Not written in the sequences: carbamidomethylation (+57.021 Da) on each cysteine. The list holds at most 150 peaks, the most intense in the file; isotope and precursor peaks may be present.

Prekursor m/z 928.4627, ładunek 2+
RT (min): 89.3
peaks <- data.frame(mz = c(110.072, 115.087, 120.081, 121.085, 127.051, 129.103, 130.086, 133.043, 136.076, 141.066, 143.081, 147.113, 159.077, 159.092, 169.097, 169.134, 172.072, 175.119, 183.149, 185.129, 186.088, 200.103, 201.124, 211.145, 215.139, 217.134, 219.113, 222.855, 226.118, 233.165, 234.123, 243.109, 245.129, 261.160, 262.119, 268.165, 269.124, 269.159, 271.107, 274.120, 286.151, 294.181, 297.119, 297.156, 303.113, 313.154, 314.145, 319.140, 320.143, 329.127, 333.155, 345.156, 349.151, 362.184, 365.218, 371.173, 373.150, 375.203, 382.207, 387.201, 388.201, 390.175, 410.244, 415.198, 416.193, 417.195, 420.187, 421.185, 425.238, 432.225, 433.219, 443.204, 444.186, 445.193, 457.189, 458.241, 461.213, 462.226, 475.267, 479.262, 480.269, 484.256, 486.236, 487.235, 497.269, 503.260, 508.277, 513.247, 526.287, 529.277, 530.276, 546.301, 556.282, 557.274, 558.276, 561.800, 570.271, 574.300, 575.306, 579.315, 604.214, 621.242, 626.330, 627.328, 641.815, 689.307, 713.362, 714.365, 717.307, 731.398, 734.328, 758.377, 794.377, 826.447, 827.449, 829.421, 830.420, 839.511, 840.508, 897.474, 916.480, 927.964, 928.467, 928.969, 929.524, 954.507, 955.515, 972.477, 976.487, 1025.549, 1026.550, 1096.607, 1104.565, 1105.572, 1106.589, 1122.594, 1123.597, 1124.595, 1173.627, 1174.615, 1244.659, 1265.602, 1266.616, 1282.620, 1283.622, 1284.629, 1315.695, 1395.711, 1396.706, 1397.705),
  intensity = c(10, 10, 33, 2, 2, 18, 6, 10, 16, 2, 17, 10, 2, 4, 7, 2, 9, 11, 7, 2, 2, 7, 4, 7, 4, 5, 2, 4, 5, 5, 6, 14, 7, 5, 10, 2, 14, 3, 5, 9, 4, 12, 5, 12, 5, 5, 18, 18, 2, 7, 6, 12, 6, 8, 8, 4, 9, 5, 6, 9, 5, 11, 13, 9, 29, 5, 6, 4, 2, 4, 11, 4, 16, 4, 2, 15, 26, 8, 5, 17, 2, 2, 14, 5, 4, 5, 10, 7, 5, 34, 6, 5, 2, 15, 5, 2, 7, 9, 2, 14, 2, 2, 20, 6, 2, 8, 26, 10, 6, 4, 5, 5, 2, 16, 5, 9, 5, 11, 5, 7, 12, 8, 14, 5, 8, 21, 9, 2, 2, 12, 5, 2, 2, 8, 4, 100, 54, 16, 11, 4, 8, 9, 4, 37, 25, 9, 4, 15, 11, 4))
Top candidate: AAGNFLCPAGALSFNAFK
Conf.: 0.99
Mods: only the fixed ones
Chemical formula: C85H126N22O23S
Calculated mass: 1854.9087 Da
Matched intensity: 65%
Taxon: Homo sapiens
Peak labels: a(2) (115.087) | imm. F (120.081) | imm. F iso1 (121.085) | y(1)-18 (129.103) | y(1)-17 (130.086) | imm. C(cam) (133.043) | b(2) (143.081) | y(1) (147.113) | internal PA (169.097) | internal GN (172.072) | internal AL (185.129) | internal NA (186.088) | b(3) (200.103) | internal LS (201.124) | internal AF (219.113) | internal PAG (226.118) | internal FL-28 (233.165) | internal NF-28 (234.123) | internal AGN (243.109) | internal FL (261.160) | internal NF (262.119) | internal LC (274.120) | a(4) (286.151) | y(2) (294.181) | b(4)-17 (297.119) | internal PAGA (297.156) | b(4) (314.145) | internal GNF (319.140) | internal GNF iso1 (320.143) | internal CPA (329.127) | internal FNA (333.155) | internal SFN (349.151) | y(3) (365.218) | internal LCP (371.173) | internal NFL (375.203) | internal AGNF (390.175) | internal SFNA (420.187) | internal GNFL (432.225) | a(5) (433.219) | b(5)-18 (443.204) | b(5)-17 (444.186) | b(5)-17 iso1 (445.193) | b(5) (461.213) | y(4) (479.262) | y(4) iso1 (480.269) | internal PAGALS (497.269) | a(6) (546.301) | b(6)-18 (556.282) | b(6)-17 (557.274) | b(6)-17 iso1 (558.276) | y(11)^2+ (561.800) | b(6) (574.300) | b(6) iso1 (575.306) | y(5) (626.330) | y(5) iso1 (627.328) | y(12)^2+ (641.815) | y(6) (713.362) | y(6) iso1 (714.365) | b(7)-17 (717.307) | b(7) (734.328) | y(7) (826.447) | y(7) iso1 (827.449) | y(8) (897.474) | prec^2+ (928.467) | prec^2+ iso1 (928.969) | y(9) (954.507) | y(9) iso1 (955.515) | y(10) (1025.549) | y(10) iso1 (1026.550) | y(11)-17 (1105.572) | y(11) (1122.594) | y(11) iso1 (1123.597) | y(11) iso2 (1124.595) | y(12)-17 (1265.602) | y(12) (1282.620) | y(12) iso1 (1283.622) | y(12) iso2 (1284.629) | y(13) (1395.711) | y(13) iso1 (1396.706) | y(13) iso2 (1397.705)

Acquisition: The sample originates from Homo sapiens. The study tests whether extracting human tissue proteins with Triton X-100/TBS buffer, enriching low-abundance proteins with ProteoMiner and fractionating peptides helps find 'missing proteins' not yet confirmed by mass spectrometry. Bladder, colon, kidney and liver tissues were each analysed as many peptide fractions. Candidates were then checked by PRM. Recorded for this sample: material: liver tissue; method: LC-MS/MS, Q Exactive HF. Fragmentation = HCD.